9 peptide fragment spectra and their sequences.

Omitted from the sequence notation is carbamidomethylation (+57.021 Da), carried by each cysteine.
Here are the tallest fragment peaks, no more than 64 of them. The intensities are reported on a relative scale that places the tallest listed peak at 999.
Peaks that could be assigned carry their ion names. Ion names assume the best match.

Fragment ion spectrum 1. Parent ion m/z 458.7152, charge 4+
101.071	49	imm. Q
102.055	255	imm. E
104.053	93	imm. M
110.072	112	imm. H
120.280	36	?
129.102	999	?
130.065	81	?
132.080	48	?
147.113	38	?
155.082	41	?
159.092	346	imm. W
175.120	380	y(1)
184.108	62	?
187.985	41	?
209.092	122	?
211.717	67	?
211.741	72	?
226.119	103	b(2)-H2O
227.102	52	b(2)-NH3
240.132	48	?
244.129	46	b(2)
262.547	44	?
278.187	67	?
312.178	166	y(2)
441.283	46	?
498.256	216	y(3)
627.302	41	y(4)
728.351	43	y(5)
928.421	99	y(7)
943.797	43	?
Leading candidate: DKQSGEMKEATEWHR
P(correct): 98%
Calculated mass: 1830.8319 Da; Backbone bonds with an ion: 7 of 14

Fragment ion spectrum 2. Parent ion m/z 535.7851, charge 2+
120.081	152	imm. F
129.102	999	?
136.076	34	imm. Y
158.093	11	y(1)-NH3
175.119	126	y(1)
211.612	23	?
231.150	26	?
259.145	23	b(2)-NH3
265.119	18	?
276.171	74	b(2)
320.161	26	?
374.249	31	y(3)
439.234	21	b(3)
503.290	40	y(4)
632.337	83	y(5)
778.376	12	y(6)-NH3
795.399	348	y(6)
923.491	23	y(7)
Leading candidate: FKYEEAKR
P(correct): 99%
Calculated mass: 1069.5556 Da; Backbone bonds with an ion: 6 of 7

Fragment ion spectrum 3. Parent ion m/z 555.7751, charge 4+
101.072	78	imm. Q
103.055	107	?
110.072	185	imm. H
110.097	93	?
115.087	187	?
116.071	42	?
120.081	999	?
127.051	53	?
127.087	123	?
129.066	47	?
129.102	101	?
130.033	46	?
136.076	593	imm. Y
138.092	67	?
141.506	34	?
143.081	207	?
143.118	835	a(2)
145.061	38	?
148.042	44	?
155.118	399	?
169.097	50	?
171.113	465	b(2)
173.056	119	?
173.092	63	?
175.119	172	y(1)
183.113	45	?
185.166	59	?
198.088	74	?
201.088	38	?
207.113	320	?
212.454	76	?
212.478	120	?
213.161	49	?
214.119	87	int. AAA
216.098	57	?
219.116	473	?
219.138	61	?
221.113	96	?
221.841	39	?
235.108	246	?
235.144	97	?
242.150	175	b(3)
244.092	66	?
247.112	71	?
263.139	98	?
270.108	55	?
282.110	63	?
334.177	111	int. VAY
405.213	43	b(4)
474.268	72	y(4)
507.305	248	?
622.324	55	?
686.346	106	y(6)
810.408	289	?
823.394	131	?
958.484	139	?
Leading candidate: AVAYVAAAASDAAHQHPDEAVR
P(correct): 90%
Calculated mass: 2219.0719 Da; Backbone bonds with an ion: 6 of 21

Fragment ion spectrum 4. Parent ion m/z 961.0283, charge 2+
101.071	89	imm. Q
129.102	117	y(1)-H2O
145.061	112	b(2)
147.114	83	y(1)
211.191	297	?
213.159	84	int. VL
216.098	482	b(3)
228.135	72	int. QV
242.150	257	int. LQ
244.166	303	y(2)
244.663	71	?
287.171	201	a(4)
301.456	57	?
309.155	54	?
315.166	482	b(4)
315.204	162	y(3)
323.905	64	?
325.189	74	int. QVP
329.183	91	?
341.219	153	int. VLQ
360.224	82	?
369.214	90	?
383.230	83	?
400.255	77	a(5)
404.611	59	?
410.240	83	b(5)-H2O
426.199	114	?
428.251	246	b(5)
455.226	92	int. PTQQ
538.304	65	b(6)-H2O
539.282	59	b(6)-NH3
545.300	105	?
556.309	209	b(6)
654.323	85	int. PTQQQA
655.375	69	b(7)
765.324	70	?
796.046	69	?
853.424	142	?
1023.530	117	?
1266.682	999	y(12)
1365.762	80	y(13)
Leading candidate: SGAVLQVPTQQQAQAVAPK
P(correct): 99%
Calculated mass: 1920.0429 Da; Backbone bonds with an ion: 9 of 18

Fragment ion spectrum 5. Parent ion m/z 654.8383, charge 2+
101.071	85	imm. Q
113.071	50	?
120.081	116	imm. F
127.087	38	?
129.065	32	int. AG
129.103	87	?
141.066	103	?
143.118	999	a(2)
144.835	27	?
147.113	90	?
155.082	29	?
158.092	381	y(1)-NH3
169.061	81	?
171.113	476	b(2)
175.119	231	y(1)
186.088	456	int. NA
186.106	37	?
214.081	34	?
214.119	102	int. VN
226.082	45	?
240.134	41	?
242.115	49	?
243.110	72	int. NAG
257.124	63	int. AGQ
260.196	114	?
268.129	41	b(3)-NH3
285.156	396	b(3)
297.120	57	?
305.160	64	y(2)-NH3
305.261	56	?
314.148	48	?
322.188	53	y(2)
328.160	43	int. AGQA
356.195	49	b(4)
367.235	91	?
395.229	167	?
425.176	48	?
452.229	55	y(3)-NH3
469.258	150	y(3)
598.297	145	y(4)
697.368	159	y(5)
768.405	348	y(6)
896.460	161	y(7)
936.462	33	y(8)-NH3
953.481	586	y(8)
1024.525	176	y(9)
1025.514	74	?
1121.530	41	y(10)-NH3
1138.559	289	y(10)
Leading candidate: AVNAGQAVEFFR
P(correct): 99%
Calculated mass: 1307.6622 Da; Backbone bonds with an ion: 10 of 11

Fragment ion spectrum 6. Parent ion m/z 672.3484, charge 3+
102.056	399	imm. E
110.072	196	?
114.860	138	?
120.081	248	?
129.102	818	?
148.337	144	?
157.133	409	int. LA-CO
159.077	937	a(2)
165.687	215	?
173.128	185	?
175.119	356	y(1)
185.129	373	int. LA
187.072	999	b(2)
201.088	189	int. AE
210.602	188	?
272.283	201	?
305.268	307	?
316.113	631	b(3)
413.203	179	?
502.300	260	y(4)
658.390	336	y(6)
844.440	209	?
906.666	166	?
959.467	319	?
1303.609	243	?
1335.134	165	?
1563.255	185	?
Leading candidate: DAELAIVTDKDADGVDVIR
P(correct): 90%
Calculated mass: 2014.0219 Da; Backbone bonds with an ion: 5 of 18

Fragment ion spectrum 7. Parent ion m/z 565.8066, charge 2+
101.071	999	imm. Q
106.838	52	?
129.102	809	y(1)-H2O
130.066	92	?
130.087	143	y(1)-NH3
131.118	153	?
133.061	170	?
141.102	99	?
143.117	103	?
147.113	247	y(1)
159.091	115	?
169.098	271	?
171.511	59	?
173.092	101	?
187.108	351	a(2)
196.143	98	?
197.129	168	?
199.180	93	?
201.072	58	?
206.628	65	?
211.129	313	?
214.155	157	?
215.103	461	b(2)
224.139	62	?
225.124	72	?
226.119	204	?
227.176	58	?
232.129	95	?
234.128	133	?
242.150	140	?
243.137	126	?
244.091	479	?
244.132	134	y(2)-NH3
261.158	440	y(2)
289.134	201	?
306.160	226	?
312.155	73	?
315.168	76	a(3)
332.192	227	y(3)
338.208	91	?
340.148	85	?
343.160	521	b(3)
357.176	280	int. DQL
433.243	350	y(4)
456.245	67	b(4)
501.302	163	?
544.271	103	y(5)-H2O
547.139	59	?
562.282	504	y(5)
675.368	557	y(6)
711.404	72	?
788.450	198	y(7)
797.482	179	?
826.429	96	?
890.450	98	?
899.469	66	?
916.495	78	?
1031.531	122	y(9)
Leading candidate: VDQLIETANK
P(correct): 99%
Calculated mass: 1129.5979 Da; Backbone bonds with an ion: 9 of 9

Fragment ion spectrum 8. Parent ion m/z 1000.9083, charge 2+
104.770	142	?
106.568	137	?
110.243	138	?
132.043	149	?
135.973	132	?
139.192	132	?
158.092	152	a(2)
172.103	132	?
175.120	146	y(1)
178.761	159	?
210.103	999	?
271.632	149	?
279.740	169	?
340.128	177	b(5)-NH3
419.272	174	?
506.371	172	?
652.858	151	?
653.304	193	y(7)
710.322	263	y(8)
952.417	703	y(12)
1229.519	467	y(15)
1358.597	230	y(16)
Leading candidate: QGGGGGGGDEGGYGGGAGGGGGYSR
P(correct): 90%
Calculated mass: 1999.8005 Da; Backbone bonds with an ion: 6 of 24

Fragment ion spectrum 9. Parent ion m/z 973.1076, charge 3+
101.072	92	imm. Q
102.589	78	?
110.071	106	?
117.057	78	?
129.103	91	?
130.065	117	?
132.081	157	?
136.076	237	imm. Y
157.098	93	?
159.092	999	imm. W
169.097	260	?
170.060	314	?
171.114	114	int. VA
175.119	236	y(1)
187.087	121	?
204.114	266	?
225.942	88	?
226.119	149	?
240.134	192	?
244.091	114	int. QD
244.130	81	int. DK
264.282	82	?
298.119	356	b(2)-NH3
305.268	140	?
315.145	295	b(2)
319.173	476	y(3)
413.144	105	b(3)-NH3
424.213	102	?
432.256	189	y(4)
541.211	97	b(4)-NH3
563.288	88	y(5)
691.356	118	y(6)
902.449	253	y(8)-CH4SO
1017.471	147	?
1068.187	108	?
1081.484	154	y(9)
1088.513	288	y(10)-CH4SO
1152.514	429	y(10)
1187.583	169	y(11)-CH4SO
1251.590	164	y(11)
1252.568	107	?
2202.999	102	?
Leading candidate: WQDQSGQDKYSTEIVADQM(+15.99)QMLGSR
P(correct): 90%
Calculated mass: 2916.3018 Da; Backbone bonds with an ion: 9 of 24

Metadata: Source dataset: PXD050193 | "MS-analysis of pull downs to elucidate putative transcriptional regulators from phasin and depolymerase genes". Sample source (organism): Cupriavidus necator H16. For digestion, trypsin was used. The measurements were made on Q Exactive HF. Fragment peaks have been charge-reduced to 1+ wherever their charge could be determined.